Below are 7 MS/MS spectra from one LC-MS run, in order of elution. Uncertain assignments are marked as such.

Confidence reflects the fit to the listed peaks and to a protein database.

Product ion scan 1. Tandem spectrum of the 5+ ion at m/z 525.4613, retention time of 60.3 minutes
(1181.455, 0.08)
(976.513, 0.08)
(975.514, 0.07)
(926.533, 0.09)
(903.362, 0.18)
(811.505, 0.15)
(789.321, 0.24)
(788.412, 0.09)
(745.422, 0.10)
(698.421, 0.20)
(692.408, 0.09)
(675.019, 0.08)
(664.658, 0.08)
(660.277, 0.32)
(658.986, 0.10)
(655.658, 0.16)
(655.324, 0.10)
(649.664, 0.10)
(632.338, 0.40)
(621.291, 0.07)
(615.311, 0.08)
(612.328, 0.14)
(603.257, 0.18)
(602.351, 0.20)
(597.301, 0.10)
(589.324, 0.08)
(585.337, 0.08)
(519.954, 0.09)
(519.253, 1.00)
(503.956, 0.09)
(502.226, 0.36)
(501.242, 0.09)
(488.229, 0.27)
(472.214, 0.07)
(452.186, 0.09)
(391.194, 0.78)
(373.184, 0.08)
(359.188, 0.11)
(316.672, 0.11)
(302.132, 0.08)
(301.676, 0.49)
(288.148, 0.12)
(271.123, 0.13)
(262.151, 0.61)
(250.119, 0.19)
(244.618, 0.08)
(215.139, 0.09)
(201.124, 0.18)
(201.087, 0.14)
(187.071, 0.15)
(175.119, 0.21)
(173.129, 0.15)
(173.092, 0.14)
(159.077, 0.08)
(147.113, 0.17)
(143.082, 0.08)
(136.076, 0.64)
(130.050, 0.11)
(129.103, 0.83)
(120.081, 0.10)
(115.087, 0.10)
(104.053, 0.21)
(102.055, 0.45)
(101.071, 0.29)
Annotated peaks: 175.119 y1 | 262.151 y2 | 391.194 y3 | 519.253 y4 | 632.338 y5 | 316.672 y5²⁺ | 745.422 y6 | 519.954 y13³⁺ | 612.328 y15³⁺ | 288.148 b2 | 359.188 b3 | 488.229 b4 | 244.618 b4²⁺ | 603.257 b5 | 302.132 b5²⁺ | 660.277 b6 | 789.321 b7 | 903.362 b8 | 452.186 b8²⁺ | 1181.455 b10 | 664.658 b17³⁺ | 373.184 y3-H2O | 501.242 y4-H2O | 502.226 y4-NH3 | 615.311 y5-NH3 | 271.123 b2-NH3 | 159.077 internal-GE-CO | 173.092 internal-AE-CO | 187.071 internal-GE | 201.087 internal-AE | 472.214 internal-RAED | 101.071 imm(Q) | 102.055 imm(E) | 104.053 imm(M) | 136.076 imm(Y)
Best match: MRAEDGENYDIKKQAEILQESR
Confidence: 99%
Could also be: none close
Mass error: -0.3 ppm | Bonds covered: 15 of 21 | From protein: Tubulin-specific chaperone A (TBCA, O75347)

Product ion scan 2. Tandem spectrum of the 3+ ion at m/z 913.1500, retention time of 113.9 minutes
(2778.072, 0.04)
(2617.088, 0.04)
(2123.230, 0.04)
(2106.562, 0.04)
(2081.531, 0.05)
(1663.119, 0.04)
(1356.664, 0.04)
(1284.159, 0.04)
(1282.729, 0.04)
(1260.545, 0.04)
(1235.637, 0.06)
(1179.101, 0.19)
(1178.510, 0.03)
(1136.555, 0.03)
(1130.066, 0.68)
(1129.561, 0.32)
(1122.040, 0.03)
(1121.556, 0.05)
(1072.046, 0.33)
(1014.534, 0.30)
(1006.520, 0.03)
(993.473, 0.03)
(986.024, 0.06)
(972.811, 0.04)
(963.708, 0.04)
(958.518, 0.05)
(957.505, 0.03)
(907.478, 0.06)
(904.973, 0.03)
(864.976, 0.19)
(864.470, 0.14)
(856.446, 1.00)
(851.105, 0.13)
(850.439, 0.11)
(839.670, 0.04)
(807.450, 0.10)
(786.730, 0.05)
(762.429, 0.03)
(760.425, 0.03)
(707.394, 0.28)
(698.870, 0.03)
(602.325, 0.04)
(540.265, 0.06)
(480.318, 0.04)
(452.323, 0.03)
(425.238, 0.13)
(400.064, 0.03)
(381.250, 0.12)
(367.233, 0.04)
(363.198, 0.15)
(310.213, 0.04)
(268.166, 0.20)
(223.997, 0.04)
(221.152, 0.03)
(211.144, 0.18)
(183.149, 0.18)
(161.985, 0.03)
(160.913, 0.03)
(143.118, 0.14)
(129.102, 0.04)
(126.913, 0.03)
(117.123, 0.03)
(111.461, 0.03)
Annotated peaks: 363.198 y3 | 602.325 y11²⁺ | 707.394 y13²⁺ | 807.450 y15²⁺ | 864.470 y16²⁺ | 957.505 y17²⁺ | 986.024 y18²⁺ | 1014.534 y19²⁺ | 1072.046 y20²⁺ | 1129.561 y21²⁺ | 1179.101 y22²⁺ | 1235.637 y23²⁺ | 1284.159 y24²⁺ | 856.446 y24³⁺ | 268.166 b3 | 381.250 b4 | 480.318 b5 | 143.118 a2 | 452.323 a5 | 907.478 prec-NH3³⁺ | 183.149 internal-LP-CO | 211.144 internal-LP | 310.213 internal-PLV | 425.238 internal-PLVD | 540.265 internal-PLVDD | 864.976 y16²⁺ iso1 | 1130.066 y21²⁺ iso1
Best match: GLPLVDDGGWNTVPISKGSRPIDTSR
Confidence: 99%
Could also be: none close
Mass error: +3.2 ppm | Bonds covered: 13 of 25 | From protein: Eukaryotic translation initiation factor 4 gamma 1 (EIF4G1, Q04637)

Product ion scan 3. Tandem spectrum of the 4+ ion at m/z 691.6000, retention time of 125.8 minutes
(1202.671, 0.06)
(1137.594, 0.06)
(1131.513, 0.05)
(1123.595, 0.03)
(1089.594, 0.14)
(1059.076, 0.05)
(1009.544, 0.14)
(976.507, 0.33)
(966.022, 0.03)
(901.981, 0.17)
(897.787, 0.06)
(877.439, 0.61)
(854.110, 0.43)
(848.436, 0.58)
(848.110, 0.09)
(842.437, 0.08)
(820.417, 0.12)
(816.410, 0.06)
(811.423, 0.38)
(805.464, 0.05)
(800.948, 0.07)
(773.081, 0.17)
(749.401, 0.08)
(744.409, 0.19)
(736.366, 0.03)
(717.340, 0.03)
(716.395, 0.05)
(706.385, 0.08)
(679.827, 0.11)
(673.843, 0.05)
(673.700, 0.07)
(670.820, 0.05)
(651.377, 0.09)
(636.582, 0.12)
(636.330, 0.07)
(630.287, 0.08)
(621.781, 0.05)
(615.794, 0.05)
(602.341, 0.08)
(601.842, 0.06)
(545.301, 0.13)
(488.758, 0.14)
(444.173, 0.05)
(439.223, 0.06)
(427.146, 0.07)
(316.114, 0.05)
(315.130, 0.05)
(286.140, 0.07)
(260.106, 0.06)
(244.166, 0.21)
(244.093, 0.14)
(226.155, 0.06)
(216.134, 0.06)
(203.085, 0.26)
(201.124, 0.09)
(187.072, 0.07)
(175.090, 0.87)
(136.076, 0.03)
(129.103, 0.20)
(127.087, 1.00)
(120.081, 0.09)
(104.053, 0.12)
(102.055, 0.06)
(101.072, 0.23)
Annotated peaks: 244.166 y2 | 820.417 y7 | 877.439 y8 | 439.223 y8²⁺ | 976.507 y9 | 488.758 y9²⁺ | 1089.594 y10 | 545.301 y10²⁺ | 1202.671 y11 | 601.842 y11²⁺ | 651.377 y12²⁺ | 744.409 y14²⁺ | 800.948 y15²⁺ | 901.981 y17²⁺ | 966.022 y18²⁺ | 1009.544 y19²⁺ | 1059.076 y20²⁺ | 706.385 y20³⁺ | 1123.595 y21²⁺ | 749.401 y21³⁺ | 773.081 y22³⁺ | 811.423 y23³⁺ | 673.843 y25⁴⁺ | 203.085 b2 | 129.103 y1-H2O | 226.155 y2-H2O | 175.090 a2 | 187.072 internal-DA | 216.134 internal-SK | 286.140 internal-DIG | 316.114 internal-Q[+0.9840]DA | 102.055 imm(E) | 104.053 imm(M) | 602.341 y11²⁺ iso1
Best match: AMQ[+0.9840]DAEVSKSDIGEVILVGGMTRMPK
Confidence: 75%
Could also be: AMQDAEVSKSDIGEVILVGGMTRMPK as its M+1 isotope - 25%
Either deamidation, or the instrument picked a heavier isotope.
From protein: Stress-70 protein, mitochondrial (HSPA9, P38646)

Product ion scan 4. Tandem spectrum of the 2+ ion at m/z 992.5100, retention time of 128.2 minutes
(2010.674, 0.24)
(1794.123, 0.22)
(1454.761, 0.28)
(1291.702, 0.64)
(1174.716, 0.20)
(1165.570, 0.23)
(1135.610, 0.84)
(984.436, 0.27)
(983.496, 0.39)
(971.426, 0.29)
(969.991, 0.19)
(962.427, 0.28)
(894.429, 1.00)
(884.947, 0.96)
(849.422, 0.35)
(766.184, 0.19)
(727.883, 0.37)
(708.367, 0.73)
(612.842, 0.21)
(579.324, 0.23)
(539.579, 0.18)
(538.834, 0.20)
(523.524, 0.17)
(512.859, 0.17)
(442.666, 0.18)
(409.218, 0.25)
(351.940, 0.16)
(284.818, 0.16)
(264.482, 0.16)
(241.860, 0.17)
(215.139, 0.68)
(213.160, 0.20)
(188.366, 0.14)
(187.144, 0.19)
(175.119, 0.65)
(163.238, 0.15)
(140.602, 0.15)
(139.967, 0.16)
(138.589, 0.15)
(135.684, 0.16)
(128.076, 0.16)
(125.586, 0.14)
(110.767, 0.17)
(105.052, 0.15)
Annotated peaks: 175.119 y1 | 409.218 y3 | 579.324 y5 | 708.367 y6 | 894.429 y8 | 1135.610 y10 | 1291.702 y12 | 1454.761 y13 | 727.883 y13²⁺ | 849.422 y15²⁺ | 884.947 y16²⁺ | 215.139 b2 | 187.144 a2 | 983.496 prec-NH3²⁺ | 213.160 internal-VL
Best match: TIAQDYGVLKADEGISFR as its M+1 isotope
Confidence: 90%
Could also be: none close
Bonds covered: 10 of 17 | From protein: Peroxiredoxin-1 (PRDX1, Q06830)

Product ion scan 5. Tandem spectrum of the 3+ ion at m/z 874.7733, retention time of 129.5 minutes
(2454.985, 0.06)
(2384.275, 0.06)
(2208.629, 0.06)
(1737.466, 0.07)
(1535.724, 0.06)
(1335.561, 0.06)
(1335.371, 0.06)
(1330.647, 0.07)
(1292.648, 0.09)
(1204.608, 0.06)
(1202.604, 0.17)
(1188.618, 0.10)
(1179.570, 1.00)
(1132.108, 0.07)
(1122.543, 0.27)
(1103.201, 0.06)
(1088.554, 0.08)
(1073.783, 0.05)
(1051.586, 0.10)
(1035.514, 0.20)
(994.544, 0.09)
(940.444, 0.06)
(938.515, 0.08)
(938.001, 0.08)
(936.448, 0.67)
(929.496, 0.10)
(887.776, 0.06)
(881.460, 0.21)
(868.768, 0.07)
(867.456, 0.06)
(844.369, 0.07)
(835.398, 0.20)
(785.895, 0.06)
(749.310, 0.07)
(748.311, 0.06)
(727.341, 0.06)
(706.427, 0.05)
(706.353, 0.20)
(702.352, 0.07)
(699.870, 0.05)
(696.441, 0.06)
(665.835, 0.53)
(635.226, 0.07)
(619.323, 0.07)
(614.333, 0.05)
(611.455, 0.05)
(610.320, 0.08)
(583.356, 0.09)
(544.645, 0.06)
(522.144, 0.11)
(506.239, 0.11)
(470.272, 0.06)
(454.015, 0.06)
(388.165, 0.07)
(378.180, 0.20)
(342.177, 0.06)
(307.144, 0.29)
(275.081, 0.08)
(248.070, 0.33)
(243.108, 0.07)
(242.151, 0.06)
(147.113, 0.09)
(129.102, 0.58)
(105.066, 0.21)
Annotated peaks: 147.113 y1 | 307.144 y2 | 378.180 y3 | 506.239 y4 | 619.323 y5 | 706.353 y6 | 835.398 y7 | 936.448 y8 | 1035.514 y9 | 1122.543 y10 | 1179.570 y11 | 1292.648 y12 | 881.460 y16²⁺ | 938.001 y17²⁺ | 994.544 y18²⁺ | 248.070 b2 | 522.144 b4 | 635.226 b5 | 748.311 b6 | 1088.554 b9 | 1202.604 b10 | 1330.647 b11 | 665.835 b11²⁺ | 129.102 y1-H2O | 702.352 y13-NH3²⁺ | 929.496 y17-NH3²⁺ | 844.369 b7-NH3 | 785.895 b14-NH3²⁺ | 868.768 prec-H2O³⁺ | 242.151 internal-QI | 243.108 internal-NQ | 275.081 internal-C[+57.0215]N | 342.177 internal-VNQ | 388.165 internal-NC[+57.0215]L | 470.272 internal-KVNQ
Best match: SC[+57.0215]NC[+57.0215]LLLKVNQIGSVTESLQAC[+57.0215]K
Confidence: 99%
Could also be: none close
Mass error: +0.2 ppm | Bonds covered: 19 of 22 | From protein: Alpha-enolase (ENO1, P06733)

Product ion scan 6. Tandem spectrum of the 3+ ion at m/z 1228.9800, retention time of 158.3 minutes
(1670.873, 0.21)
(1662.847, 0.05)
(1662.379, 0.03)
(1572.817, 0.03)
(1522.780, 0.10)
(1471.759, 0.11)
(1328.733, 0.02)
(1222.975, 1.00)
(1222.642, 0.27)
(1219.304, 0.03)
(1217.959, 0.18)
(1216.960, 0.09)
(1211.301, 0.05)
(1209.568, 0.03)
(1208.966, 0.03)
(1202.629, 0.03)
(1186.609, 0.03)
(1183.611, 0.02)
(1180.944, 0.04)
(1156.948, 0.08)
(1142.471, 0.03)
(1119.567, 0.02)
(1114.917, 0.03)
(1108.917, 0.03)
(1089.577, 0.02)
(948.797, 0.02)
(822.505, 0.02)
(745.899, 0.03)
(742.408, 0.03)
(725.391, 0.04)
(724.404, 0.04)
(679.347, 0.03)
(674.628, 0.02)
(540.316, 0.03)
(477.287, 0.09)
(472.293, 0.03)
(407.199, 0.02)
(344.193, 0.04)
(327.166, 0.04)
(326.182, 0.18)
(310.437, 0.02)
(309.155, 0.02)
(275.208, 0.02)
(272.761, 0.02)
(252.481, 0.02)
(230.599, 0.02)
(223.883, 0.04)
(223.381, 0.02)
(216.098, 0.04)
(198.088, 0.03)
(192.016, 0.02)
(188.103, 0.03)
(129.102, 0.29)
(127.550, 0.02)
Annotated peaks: 275.208 y2 | 477.287 y4 | 679.347 y6 | 1471.759 y28²⁺ | 1572.817 y30²⁺ | 1670.873 y32²⁺ | 1156.948 y33³⁺ | 216.098 b2 | 344.193 b3 | 540.316 b5 | 742.408 b7 | 1119.567 b22²⁺ | 1183.611 b23²⁺ | 129.102 y1-H2O | 1662.379 y32-NH3²⁺ | 198.088 b2-H2O | 326.182 b3-H2O | 327.166 b3-NH3 | 724.404 b7-H2O | 725.391 b7-NH3 | 745.899 b14-H2O²⁺ | 188.103 a2 | 1222.642 prec-H2O³⁺ | 1222.975 prec-NH3³⁺
Best match: QSKPVTTPEEIAQVATISANGDKEIGNIISDAMKK as its M+1 isotope
Confidence: 90%
Could also be: none close
Bonds covered: 9 of 34 | From protein: 60 kDa heat shock protein, mitochondrial (HSPD1, P10809)

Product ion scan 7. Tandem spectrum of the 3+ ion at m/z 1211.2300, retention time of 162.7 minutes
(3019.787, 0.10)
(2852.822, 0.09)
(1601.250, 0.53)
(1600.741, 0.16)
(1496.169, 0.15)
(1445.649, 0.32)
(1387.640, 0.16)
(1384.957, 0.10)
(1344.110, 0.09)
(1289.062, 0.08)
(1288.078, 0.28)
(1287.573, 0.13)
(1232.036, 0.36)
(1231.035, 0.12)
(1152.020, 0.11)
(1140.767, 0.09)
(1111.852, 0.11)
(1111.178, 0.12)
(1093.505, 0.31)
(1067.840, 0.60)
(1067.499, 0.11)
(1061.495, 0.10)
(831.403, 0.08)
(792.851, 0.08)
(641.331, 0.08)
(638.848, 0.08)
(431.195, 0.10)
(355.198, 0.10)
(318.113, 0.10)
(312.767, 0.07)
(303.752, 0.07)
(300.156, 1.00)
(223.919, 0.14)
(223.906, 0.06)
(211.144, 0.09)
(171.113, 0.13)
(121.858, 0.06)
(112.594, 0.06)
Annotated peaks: 1093.505 y20²⁺ | 1287.573 y23²⁺ | 1344.110 y24²⁺ | 1387.640 y25²⁺ | 1111.178 y30³⁺ | 171.113 b2 | 300.156 b3 | 431.195 b4 | 641.331 b6 | 1445.649 b13 | 1231.035 b22²⁺ | 1600.741 b29²⁺ | 318.113 internal-GEM | 1288.078 y23²⁺ iso1 | 1601.250 b29²⁺ iso1
Best match: IGEMPLTDSILC[+57.0215]DGLTDAFHNC[+57.0215]HMGITAENVAK as its M+1 isotope
Confidence: 90%
Could also be: none close
Bonds covered: 10 of 32 | From protein: Acetyl-CoA acetyltransferase, cytosolic (ACAT2, Q9BWD1)

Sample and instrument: Organism(s): Homo sapiens. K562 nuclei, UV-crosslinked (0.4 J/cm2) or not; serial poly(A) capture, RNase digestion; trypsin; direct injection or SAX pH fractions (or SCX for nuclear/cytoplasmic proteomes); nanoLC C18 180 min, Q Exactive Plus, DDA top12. Experimental condition: strain: K562; material: cytoplasmic fraction; extract: total protein; method: nanoLC-MS/MS Q Exactive Plus, data-dependent. Protein digestion was performed with trypsin. Fragmented using HCD.